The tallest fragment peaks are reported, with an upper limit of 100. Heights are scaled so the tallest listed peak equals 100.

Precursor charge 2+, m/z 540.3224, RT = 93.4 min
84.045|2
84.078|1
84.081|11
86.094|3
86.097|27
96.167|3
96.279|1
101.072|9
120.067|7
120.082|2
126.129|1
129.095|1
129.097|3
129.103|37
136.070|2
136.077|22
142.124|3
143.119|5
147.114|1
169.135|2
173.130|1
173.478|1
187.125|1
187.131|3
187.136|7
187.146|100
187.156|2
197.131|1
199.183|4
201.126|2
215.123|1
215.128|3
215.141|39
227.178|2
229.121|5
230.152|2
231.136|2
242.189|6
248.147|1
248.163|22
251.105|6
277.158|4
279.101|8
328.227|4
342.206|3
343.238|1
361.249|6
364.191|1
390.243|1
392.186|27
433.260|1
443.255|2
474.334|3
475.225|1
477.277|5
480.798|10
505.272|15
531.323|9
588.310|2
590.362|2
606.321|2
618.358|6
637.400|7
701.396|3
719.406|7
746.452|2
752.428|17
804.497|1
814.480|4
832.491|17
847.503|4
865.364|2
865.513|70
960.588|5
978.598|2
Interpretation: TLLDYLIKT
Probability correct: 50%
Other contenders: TLLDYLLKT (prob. 50%)
The I/L forms fit the peaks equally well.
Peaks accounted for (first sequence):
- immonium K-17, 84.081
- immonium L/I, 86.097
- y1, 120.067
- immonium Y, 136.077
- a2, 187.146
- b2-18, 197.131
- int. LL-28, 199.183
- int. LD-28, 201.126
- b2, 215.141
- int. LL, 227.178
- int. LD, 229.121
- y2-18, 230.152
- y2-17, 231.136
- int. IK, 242.189
- y2, 248.163
- int. DY-28, 251.105
- int. YL, 277.158
- int. DY, 279.101
- b3, 328.227
- int. LLD, 342.206
- y3-18, 343.238
- y3, 361.249
- int. YLI, 390.243
- int. LDY, 392.186
- y7^2+, 433.260
- b4, 443.255
- y4, 474.334
- b8^2+, 480.798
- int. LLDY, 505.272
- p-18^2+, 531.323
- b5-18, 588.310
- b5, 606.321
- y5, 637.400
- b6-18, 701.396
- b6, 719.406
- y6, 752.428
- a7, 804.497
- b7-18, 814.480
- b7, 832.491
- y7-18, 847.503
- y7, 865.513
- b8, 960.588
- y8, 978.598

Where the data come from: Taxon: Homo sapiens. The sample: run type: fraction series; strain: SK-N-MC expressing HLA-A*02:01; material: cells; health: Ewing sarcoma; treatment: interferon gamma; dose: 100 IU/mL; time: 24 h; extract: HLA class I peptides (bb7.2 immunoprecipitation); fraction: 4. These are peptides measured without any protease digest. The measurements used Orbitrap Fusion as the mass spectrometer and HCD for fragmentation.